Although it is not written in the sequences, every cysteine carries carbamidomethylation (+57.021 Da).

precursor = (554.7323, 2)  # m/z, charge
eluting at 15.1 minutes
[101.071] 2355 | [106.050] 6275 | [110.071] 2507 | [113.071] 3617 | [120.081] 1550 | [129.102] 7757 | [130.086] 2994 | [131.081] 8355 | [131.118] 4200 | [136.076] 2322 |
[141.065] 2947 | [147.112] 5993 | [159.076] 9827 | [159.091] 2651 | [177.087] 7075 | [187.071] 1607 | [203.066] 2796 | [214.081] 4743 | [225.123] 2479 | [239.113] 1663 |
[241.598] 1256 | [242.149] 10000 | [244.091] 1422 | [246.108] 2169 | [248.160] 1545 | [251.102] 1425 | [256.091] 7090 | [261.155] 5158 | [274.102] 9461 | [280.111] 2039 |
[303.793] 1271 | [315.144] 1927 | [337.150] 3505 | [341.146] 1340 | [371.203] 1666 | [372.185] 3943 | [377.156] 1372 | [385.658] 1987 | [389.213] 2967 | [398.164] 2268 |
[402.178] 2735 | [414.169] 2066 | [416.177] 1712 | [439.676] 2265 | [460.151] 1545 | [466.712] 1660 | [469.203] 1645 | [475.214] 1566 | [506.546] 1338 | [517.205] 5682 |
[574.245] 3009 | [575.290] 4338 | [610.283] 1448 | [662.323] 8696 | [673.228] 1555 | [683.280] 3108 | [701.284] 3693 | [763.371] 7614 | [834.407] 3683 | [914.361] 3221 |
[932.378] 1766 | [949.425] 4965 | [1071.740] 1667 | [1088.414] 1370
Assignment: LQCDPSSGSAS (99%)
Modifications: only the fixed ones | Monoisotopic mass: 1107.4503 Da | Precursor mass error: -0.2 ppm | Intensity explained: 30% | Source protein: Neurocalcin homolog isoform X1 (LOC116305731, A0A6P8IWQ5) | Precursor neutral mass: 1107.450 Da | Order taken from the database: L1-Q2, P5-S6, S7-S9
Fragment assignments:
242.149	b2+
159.076	y2-H2O+
177.087	y2+
106.050	y1+
517.205	b4+
701.284	b6+
914.361	b9-H2O+
683.280	b6-H2O+
574.245	y7-H2O+
402.178	b3+
225.123	b2-NH3+
101.071	Imm-Q
246.108	y3-H2O+
932.378	b9+
416.177	int. PSSGS
460.151	int. CDPS

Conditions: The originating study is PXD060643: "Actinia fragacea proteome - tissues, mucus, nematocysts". In terms of species, the sample is from Actinia fragacea. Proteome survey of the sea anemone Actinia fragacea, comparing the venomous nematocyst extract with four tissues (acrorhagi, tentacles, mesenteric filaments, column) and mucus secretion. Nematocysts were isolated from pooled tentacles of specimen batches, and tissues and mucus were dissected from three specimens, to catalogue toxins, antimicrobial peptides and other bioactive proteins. Sample conditions: extract: SDT buffer protein extract, trypsin digest. Digestion of the proteins employed trypsin. Measured on Q Exactive HF.